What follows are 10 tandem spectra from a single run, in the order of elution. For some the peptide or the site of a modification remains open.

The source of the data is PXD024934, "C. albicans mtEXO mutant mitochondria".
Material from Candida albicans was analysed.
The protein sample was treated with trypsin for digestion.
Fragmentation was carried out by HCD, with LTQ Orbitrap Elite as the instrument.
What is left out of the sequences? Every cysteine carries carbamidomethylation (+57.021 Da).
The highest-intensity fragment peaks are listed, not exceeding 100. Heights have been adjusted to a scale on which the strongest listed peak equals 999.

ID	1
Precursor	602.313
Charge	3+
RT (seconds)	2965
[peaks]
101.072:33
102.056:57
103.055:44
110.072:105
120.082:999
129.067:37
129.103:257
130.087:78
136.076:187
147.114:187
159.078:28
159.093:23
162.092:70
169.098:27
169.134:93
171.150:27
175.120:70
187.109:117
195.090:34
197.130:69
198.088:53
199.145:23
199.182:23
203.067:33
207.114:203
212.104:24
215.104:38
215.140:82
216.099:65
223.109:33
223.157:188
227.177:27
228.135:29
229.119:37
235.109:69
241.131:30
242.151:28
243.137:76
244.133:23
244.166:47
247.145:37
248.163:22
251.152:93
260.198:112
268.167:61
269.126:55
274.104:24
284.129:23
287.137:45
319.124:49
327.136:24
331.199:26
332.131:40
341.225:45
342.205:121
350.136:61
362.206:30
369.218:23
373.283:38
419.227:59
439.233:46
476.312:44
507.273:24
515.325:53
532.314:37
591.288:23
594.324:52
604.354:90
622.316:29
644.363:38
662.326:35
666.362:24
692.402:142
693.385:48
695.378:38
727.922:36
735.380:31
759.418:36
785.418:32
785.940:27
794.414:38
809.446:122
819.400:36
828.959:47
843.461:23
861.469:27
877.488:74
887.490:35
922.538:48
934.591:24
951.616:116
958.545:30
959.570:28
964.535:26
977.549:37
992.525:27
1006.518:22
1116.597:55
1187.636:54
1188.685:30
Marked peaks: 147.114 = y1 +K | 260.198 = y2 +I | 515.325 = y5 +PTG | 644.363 = y6 +E | 887.490 = y8 +KD | 1116.597 = y10 +TQ | 1187.636 = y11 +A | 594.324 = y11++ | 785.418 = y15++ | 235.109 = b2 +FS | 350.136 = b3 +D | 129.103 = y1-H2O | 130.087 = y1-NH3 | 207.114 = a2 | 268.167 = int APV | 274.104 = int SDA | 369.218 = int PVAT | 101.072 = imm Q | 102.056 = imm E | 120.082 = imm F
Interpretation: FSDAPVATQKDEPTGIK picked at isotope +1 [0.99]
Monoisotopic mass: 1802.9050 Da
Neutral mass: 1803.917 Da (M+1 peak)

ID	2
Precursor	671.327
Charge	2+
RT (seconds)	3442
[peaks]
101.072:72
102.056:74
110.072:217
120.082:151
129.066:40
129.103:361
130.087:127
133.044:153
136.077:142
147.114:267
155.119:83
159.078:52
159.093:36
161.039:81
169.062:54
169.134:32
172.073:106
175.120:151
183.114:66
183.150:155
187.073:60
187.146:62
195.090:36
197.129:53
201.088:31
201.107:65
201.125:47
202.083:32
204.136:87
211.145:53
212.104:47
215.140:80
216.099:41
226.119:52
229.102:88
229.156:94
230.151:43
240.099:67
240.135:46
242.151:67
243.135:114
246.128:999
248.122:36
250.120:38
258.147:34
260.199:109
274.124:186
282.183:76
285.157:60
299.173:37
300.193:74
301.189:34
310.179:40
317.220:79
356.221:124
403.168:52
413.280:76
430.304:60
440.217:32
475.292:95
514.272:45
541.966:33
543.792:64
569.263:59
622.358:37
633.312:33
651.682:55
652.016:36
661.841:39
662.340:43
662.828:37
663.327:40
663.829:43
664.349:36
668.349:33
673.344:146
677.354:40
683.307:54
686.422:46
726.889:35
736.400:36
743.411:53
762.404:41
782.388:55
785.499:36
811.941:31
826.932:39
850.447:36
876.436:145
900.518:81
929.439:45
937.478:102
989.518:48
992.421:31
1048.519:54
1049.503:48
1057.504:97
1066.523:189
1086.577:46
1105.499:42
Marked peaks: 147.114 = y1 +K | 260.199 = y2 +L | 475.292 = y4 +SQ | 622.358 = y5 +F | 736.400 = y6 +N | 850.447 = y7 +N | 937.478 = y8 +S | 1066.523 = y9 +E | 274.124 = b2 +CI | 403.168 = b3 +E | 129.103 = y1-H2O | 130.087 = y1-NH3 | 1048.519 = y9-H2O | 1049.503 = y9-NH3 | 133.044 = a1 | 246.128 = a2 | 101.072 = imm Q | 102.056 = imm E | 120.082 = imm F
Interpretation: CIESNNFSQLK picked at isotope +2 [0.99]
Monoisotopic mass: 1338.6238 Da
Neutral mass: 1340.639 Da (M+2 peak)

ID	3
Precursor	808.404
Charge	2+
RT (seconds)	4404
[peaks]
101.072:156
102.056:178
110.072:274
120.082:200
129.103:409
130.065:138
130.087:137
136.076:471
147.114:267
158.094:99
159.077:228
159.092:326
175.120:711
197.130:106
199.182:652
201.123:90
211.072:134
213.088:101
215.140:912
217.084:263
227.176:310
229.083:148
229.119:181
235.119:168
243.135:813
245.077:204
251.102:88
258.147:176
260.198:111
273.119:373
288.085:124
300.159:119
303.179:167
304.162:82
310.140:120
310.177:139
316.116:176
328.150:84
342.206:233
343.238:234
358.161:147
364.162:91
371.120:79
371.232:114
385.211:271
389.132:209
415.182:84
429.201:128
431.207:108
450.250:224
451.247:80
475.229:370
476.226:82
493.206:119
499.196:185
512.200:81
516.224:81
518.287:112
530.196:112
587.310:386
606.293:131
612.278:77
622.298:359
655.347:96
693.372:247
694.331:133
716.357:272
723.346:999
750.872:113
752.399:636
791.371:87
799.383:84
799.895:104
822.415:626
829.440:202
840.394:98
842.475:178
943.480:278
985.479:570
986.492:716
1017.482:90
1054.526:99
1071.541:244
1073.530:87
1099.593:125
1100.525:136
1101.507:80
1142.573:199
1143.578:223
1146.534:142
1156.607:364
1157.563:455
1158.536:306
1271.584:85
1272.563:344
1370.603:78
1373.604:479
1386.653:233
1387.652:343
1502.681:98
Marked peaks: 147.114 = y1 +K | 260.198 = y2 +L | 518.287 = y4 +EE | 655.347 = y5 +H | 752.399 = y6 +P | 986.492 = y8 +YA | 1099.593 = y9 +I | 1156.607 = y10 +G | 159.077 = b2 +TG | 273.119 = b3 +N | 516.224 = b5 +WG | 129.103 = y1-H2O | 130.087 = y1-NH3 | 371.232 = y3-H2O | 499.196 = b5-NH3 | 612.278 = b6-NH3 | 799.383 = precursor-NH3++ | 364.162 = int PHE | 493.206 = int PHEE | 606.293 = int PHEEL | 102.056 = imm E | 110.072 = imm H | 136.076 = imm Y | 159.092 = imm W
Interpretation: TGNWGIYAPHEELK picked at isotope +1 [0.99]
Monoisotopic mass: 1613.7838 Da
Neutral mass: 1614.793 Da (M+1 peak)

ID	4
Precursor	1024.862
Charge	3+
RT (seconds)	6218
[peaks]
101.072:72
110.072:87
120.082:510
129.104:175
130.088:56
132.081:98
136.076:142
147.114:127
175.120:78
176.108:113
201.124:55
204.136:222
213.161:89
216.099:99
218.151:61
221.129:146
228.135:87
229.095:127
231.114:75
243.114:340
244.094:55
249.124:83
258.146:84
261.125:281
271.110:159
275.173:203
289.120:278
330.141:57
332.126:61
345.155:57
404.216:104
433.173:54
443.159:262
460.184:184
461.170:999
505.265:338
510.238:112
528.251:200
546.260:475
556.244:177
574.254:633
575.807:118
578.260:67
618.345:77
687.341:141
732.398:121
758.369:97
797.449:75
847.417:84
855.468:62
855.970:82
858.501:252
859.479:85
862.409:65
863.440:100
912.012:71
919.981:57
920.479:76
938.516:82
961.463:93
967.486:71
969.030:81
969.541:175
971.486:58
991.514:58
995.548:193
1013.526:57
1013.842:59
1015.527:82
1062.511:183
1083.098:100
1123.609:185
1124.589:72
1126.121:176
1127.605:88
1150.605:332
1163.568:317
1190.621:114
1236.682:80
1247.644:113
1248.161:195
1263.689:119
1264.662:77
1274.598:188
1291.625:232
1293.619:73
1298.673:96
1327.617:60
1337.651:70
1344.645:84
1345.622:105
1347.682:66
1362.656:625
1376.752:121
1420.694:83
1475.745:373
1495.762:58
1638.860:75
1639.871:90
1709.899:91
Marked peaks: 147.114 = y1 +K | 218.151 = y2 +A | 938.516 = y8 | 1150.605 = y10 +PD | 575.807 = y10++ | 1263.689 = y11 +I | 1376.752 = y12 +I | 1709.899 = y15 +AYV | 855.468 = y15++ | 912.012 = y16++ +I | 969.030 = y17++ +N | 1126.121 = y20++ +SNL | 1190.621 = y21++ +E | 1247.644 = y22++ +N | 249.124 = b2 +FT | 578.260 = b5 +NNT | 129.104 = y1-H2O | 130.088 = y1-NH3 | 201.124 = y2-NH3 | 231.114 = b2-H2O | 345.155 = b3-H2O | 460.184 = b4-NH3 | 1345.622 = b12-NH3 | 221.129 = a2 | 330.141 = int TNN | 110.072 = imm H | 120.082 = imm F | 136.076 = imm Y | 855.970 = y15++ M+1
Interpretation: FTNNTNESNLNIAYVIIPDREHNLAAK picked at isotope +1 [0.60]; FTNNTN(deam)ESNLNIAYVIIPDREHNLAAK [0.35]
Neutral mass: 3071.564 Da (M+1 peak)

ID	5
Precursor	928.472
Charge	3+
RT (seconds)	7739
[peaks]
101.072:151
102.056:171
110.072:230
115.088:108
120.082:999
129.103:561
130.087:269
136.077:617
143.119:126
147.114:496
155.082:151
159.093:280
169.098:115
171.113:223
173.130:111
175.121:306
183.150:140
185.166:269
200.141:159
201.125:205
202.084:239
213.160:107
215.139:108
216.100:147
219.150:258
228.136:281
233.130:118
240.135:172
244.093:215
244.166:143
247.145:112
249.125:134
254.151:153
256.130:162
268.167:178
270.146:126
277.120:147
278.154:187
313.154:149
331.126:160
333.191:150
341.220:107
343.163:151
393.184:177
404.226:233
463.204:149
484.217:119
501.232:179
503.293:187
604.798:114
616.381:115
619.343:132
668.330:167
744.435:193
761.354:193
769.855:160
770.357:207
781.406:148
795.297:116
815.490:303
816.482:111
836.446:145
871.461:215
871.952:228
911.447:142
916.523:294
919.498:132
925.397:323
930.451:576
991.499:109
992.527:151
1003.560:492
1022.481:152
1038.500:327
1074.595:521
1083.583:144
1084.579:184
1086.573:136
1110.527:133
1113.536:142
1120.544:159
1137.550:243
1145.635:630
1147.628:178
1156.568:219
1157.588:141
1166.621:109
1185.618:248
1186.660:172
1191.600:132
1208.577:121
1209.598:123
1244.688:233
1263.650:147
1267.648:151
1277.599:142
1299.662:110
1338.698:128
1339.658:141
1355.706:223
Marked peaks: 175.121 = y1 +R | 333.191 = y3 +AS | 404.226 = y4 +A | 503.293 = y5 +V | 616.381 = y6 +L | 744.435 = y7 +Q | 916.523 = y9 +TA | 1003.560 = y10 +S | 1074.595 = y11 +A | 1145.635 = y12 +A | 1244.688 = y13 +V | 216.100 = b2 +QS | 925.397 = b8 | 463.204 = b8++ | 1038.500 = b9 +I | 1137.550 = b10 +V | 1208.577 = b11 +A | 604.798 = b11++ | 769.855 = b14++ +SNE | 1355.706 = y14-H2O | 795.297 = b7-NH3 | 1120.544 = b10-NH3 | 1277.599 = b12-H2O | 761.354 = b14-NH3++ | 101.072 = a1 | 331.126 = int SNE | 341.220 = int QLV | 343.163 = int NEV | 102.056 = imm E | 110.072 = imm H | 770.357 = b14++ M+1
Interpretation: QSNSHEELIVASNEVAASTAQLVAASR picked at isotope +1 [0.70]; QSNSHEELIVASN(deam)EVAASTAQLVAASR [0.30]
Neutral mass: 2782.394 Da (M+1 peak)

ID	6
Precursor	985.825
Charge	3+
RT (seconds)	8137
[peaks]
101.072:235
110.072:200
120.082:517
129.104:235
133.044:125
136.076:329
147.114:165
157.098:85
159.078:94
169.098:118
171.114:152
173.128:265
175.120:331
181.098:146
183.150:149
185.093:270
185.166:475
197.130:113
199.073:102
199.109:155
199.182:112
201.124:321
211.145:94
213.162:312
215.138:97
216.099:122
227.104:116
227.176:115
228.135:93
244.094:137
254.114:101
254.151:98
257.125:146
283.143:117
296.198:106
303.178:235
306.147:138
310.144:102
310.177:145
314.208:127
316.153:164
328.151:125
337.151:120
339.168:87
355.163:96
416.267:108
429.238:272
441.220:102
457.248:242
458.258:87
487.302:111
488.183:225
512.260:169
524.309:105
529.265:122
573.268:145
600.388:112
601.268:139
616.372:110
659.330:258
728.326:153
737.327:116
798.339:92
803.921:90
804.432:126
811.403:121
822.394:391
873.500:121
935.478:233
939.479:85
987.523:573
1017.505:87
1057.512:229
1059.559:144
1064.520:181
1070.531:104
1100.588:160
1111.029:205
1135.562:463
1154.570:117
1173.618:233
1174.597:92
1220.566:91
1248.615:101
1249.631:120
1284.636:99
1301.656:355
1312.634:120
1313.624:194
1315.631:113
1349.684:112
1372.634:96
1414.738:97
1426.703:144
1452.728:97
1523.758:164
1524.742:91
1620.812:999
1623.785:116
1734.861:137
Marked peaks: 175.120 = y1 +R | 441.220 = y3 +HE | 512.260 = y4 +A | 659.330 = y5 +F | 822.394 = y6 +Y | 935.478 = y7 +I | 1064.520 = y8 +E | 1135.562 = y9 +A | 1349.684 = y11 +TI | 1523.758 = y13 +SS | 1620.812 = y14 +P | 1111.029 = y19++ | 213.162 = b2 +VI | 314.208 = b3 +T | 1220.566 = b12 | 296.198 = b3-H2O | 1315.631 = b13-H2O | 185.166 = a2 | 216.099 = int GAS | 306.147 = int TGF | 310.144 = int PTE-H2O | 328.151 = int PTE | 488.183 = int PTEC | 601.268 = int PTECL | 110.072 = imm H | 120.082 = imm F | 133.044 = imm C(cam) | 136.076 = imm Y
Interpretation: VITGFGASPTECLPSSTIAEIYFAHER picked at isotope +2 [0.99]
Monoisotopic mass: 2952.4328 Da
Neutral mass: 2954.453 Da (M+2 peak)

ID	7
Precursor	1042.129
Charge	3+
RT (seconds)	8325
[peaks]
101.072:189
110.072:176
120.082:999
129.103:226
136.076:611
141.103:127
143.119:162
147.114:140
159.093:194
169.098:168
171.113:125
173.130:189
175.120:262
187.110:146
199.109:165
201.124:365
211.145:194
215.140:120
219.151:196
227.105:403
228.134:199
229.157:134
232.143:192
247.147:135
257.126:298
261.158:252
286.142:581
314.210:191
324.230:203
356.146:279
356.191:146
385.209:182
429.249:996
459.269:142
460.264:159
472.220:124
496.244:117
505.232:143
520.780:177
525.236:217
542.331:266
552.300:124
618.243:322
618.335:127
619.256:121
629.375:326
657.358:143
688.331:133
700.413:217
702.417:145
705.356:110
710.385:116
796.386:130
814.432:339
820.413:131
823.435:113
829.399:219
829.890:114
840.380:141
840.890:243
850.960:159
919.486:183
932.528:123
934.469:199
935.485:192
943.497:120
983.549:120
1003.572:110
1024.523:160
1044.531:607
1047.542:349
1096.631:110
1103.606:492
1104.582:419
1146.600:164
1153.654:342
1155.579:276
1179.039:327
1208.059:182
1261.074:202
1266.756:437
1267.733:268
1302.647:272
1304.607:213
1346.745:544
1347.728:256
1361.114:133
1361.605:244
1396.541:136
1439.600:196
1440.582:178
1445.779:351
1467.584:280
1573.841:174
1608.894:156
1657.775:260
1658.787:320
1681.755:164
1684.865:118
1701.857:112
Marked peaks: none
Interpretation: not identified
Neutral mass: 3123.365 Da

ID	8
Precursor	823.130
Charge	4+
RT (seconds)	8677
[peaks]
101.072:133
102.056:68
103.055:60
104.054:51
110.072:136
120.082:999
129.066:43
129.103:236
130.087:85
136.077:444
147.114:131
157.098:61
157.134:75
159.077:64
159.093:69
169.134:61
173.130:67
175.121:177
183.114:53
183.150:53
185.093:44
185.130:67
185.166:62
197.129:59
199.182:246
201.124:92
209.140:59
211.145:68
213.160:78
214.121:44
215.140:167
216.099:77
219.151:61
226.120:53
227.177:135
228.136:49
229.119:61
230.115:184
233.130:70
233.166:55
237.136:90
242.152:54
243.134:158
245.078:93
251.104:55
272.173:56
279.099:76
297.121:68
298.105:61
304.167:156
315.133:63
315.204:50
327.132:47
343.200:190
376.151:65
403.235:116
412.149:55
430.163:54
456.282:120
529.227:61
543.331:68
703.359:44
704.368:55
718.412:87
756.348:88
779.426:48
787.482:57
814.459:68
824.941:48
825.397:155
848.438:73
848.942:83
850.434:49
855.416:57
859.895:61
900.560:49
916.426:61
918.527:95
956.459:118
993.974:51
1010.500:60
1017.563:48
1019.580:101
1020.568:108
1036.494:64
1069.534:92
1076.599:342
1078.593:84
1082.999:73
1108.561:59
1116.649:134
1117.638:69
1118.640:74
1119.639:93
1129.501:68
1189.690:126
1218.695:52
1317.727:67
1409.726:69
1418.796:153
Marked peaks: 147.114 = y1 +K | 756.348 = y6 | 855.416 = y7 +V | 956.459 = y8 +T | 1069.534 = y9 +L | 1082.999 = y18++ | 157.098 = b2 +GV | 304.167 = b3 +F | 403.235 = b4 +V | 130.087 = y1-NH3 | 129.103 = a2 | 376.151 = int PYD | 102.056 = imm E | 110.072 = imm H | 120.082 = imm F | 136.077 = imm Y
Interpretation: GVFVIDDDDFPYDYDEDVVLTVGDHYHK picked at isotope +2 [0.90]
Monoisotopic mass: 3286.4619 Da
Neutral mass: 3288.491 Da (M+2 peak)

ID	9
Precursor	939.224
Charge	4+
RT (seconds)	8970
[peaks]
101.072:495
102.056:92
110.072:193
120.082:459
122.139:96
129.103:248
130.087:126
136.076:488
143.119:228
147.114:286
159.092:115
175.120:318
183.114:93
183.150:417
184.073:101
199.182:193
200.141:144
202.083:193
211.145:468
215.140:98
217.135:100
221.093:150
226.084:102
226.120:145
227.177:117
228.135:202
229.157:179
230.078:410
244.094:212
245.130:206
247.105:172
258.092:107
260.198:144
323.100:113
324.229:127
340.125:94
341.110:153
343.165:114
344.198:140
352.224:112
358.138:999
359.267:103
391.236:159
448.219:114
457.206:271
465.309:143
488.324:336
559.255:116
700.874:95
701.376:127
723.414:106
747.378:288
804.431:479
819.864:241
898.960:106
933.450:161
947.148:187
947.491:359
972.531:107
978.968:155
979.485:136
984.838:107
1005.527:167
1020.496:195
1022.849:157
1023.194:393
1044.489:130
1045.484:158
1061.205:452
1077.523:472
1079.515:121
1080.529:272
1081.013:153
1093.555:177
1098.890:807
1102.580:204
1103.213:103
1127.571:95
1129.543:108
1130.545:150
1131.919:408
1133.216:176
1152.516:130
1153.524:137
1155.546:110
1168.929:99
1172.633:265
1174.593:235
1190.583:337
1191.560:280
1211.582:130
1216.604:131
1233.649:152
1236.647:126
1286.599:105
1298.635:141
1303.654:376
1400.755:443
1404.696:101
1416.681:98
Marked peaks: 175.120 = y1 +R | 488.324 = y4 +SIL | 1005.527 = y9 | 898.960 = y15++ | 978.968 = y16++ +C | 1044.489 = y17++ +M | 1129.543 = y19++ +VA | 1298.635 = y22++ +PQL | 947.148 = y24+++ +SR | 984.838 = y25+++ +L | 1022.849 = y26+++ +N | 1061.205 = y27+++ +D | 1098.890 = y28+++ +L | 1131.919 = y29+++ +V | 1174.593 = y30+++ +Q | 230.078 = b2 +ND | 358.138 = b3 +Q | 457.206 = b4 +V | 747.378 = b13++ | 340.125 = b3-H2O | 341.110 = b3-NH3 | 1286.599 = b22-H2O++ | 202.083 = a2 | 101.072 = imm Q | 120.082 = imm F | 136.076 = imm Y
Interpretation: NDQVLDNLSRPQLVAMCNYMNLRPFGTDSILR picked at isotope +3 [0.85]
Monoisotopic mass: 3749.8440 Da
Neutral mass: 3752.867 Da (M+3 peak)

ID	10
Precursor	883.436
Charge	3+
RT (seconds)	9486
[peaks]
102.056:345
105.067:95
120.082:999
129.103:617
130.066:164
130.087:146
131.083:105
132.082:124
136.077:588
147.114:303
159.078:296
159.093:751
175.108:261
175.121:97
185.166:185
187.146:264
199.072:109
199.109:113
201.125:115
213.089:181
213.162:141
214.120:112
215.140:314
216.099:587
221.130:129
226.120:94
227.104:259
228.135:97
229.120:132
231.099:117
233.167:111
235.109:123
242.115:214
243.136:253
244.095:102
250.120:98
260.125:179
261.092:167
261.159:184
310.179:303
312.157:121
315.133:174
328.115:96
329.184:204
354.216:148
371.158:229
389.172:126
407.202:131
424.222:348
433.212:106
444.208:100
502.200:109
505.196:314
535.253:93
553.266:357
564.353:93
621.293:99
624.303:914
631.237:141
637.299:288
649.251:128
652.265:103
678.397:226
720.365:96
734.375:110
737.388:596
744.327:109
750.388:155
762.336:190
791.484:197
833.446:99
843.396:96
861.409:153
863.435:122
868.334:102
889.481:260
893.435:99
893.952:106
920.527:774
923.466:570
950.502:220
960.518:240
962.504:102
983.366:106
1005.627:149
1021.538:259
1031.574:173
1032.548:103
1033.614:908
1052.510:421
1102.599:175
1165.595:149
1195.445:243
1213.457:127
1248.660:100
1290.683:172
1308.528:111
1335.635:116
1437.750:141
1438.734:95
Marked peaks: 147.114 = y1 +K | 310.179 = y2 +Y | 424.222 = y3 +N | 553.266 = y4 +E | 624.303 = y5 +A | 737.388 = y6 +L | 923.466 = y7 +W | 1052.510 = y8 +E | 1165.595 = y9 +L | 893.435 = y14++ | 159.078 = b2 +TG | 260.125 = b3 +T | 389.172 = b4 +E | 649.251 = b6 +ME | 762.336 = b7 +I | 861.409 = b8 +V | 129.103 = y1-H2O | 130.087 = y1-NH3 | 535.253 = y4-H2O | 720.365 = y6-NH3 | 242.115 = b3-H2O | 371.158 = b4-H2O | 502.200 = b5-H2O | 631.237 = b6-H2O | 744.327 = b7-H2O | 843.396 = b8-H2O | 131.083 = a2 | 315.133 = int AEN | 102.056 = imm E | 120.082 = imm F | 136.077 = imm Y | 159.093 = imm W
Interpretation: TGTEMEIVKEESFLEWLAENYK picked at isotope +2 [0.99]
Monoisotopic mass: 2645.2571 Da
Neutral mass: 2647.286 Da (M+2 peak)